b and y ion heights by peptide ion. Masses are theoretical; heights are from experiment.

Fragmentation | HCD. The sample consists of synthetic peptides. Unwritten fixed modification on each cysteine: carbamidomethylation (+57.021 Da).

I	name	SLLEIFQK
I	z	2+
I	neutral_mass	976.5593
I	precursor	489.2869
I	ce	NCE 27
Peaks
890.535[1] y7
777.451[100] y6
703.403[1] b6
664.366[44] y5
556.334[1] b5
535.324[27] y4
445.771[2] y7^2
443.250[5] b4
422.240[17] y3
389.229[16] y6^2
314.207[9] b3
275.171[8] y2
268.166[1] y4^2
201.123[58] b2
147.113[6] y1

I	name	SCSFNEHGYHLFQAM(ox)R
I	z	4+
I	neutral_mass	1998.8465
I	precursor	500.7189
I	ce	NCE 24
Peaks
833.383[1] y13^2
781.403[2] y6
759.849[7] y12^2
740.309[1] b12^2
702.828[2] y11^2
668.318[6] y5
666.775[2] b11^2
638.279[13] y15^3
610.233[8] b10^2
584.935[100] y14^3
569.777[4] y9^2
555.925[9] y13^3
541.266[1] y8^2
521.250[7] y4
506.902[5] y12^3
493.875[1] b12^3
459.734[1] y7^2
444.852[1] b11^3
425.873[1] y10^3
407.158[1] b10^3
393.191[3] y3
391.205[2] y6^2
335.102[1] b3
334.663[1] y5^2
322.154[1] y2
261.129[1] y4^2
248.070[14] b2
175.119[1] y1

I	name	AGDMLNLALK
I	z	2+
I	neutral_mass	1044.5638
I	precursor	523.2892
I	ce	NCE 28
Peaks
974.534[33] y9
917.512[39] y8
899.466[3] b9
802.486[42] y7
786.381[4] b8
715.344[4] b7
671.445[100] y6
602.260[2] b6
558.361[63] y5
488.217[7] b5
487.771[2] y9^2
459.260[4] y8^2
444.318[12] y4
401.746[8] y7^2
375.133[10] b4
331.234[19] y3
260.197[19] y2
244.093[67] b3
147.113[19] y1
129.066[27] b2

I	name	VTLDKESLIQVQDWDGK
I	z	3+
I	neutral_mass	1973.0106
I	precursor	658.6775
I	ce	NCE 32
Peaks
1288.653[8] y11
1127.631[7] b10
1088.537[12] y9
999.572[41] b9
975.453[56] y8
937.978[11] y16^2
914.460[6] b16^2
886.488[100] b8
847.394[100] y7
830.912[10] y14^2
773.404[41] b7
773.399[41] y13^2
748.326[66] y6
686.372[51] b6
620.267[69] y5
564.319[8] b10^2
557.329[11] b5
505.241[96] y4
443.748[5] b8^2
429.234[12] b4
319.161[96] y3
314.207[5] b3
204.134[85] y2
201.123[75] b2
147.113[50] y1

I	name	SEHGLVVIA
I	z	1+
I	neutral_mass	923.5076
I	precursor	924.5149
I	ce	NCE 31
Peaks
835.467[11] b8
722.383[56] b7
708.440[6] y7
623.315[100] b6
524.246[98] b5
411.162[67] b4
354.141[28] b3
203.139[2] y2